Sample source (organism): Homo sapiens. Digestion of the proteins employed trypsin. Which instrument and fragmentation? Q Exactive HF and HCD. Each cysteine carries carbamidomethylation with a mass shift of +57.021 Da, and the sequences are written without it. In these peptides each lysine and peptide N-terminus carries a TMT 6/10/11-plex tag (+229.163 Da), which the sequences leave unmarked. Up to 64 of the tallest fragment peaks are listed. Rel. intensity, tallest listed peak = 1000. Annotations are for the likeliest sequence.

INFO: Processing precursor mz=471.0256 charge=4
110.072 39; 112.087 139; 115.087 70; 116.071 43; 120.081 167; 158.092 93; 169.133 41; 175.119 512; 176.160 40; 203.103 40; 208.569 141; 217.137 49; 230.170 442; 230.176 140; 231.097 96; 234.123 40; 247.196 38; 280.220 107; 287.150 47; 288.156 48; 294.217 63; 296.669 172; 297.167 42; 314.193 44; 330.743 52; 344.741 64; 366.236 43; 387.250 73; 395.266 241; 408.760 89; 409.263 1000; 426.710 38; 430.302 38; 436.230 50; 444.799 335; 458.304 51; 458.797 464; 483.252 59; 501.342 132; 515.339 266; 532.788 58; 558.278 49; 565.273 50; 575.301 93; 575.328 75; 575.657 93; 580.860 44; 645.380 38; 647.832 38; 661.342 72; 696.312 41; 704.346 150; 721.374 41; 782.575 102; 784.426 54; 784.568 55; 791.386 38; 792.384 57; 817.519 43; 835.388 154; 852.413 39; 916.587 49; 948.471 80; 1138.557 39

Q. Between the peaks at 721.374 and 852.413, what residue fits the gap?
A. That is a gap of 131.039, so it matches methionine (M) (residue mass 131.040).

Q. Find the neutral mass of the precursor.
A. 1880.073 Da, the result of (m/z minus 1.00728) times 4.

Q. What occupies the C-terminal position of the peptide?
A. Arginine (R)

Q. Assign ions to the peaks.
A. 175.119 y1 +R, 296.669 y4^2 +NFR, 721.374 y5 +E, 852.413 y6 +M, 426.710 y6^2, 483.252 y7^2 +L, 532.788 y8^2 +V, 647.832 y10^2 +TE, 294.217 b1^2 +K, 344.741 b2^2 +T, 817.519 b3 +E, 409.263 b3^2, 916.587 b4 +V, 458.797 b4^2, 515.339 b5^2 +L, 580.860 b6^2 +M, 645.380 b7^2 +E, 158.092 y1-NH3, 314.193 y2-NH3, 575.301 y4-NH3, 288.156 y4-NH3^2, 704.346 y5-NH3, 835.388 y6-NH3, 948.471 y7-NH3, 203.103 internal TE-CO, 231.097 internal TE, 112.087 R-NH3 immonium, 120.081 F immonium, 230.170 whole tag

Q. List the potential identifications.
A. KTEVLMENFRR 99%

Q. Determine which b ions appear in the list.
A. b1, b2, b3, b4, b5, b6 and b7.